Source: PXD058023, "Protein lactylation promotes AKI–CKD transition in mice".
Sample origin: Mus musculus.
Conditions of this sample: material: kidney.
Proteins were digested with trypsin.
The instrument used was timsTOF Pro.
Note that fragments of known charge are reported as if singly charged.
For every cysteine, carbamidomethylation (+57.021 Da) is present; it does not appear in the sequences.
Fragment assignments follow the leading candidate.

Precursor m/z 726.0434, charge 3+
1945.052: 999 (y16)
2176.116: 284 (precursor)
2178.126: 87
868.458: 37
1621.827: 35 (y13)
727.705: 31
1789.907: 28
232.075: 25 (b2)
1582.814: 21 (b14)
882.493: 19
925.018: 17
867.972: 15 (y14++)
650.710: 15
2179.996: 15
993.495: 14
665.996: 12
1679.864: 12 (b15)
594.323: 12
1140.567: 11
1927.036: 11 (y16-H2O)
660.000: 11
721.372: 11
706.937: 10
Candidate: ACPLLANDNILHHLPK(hib)TY (40%)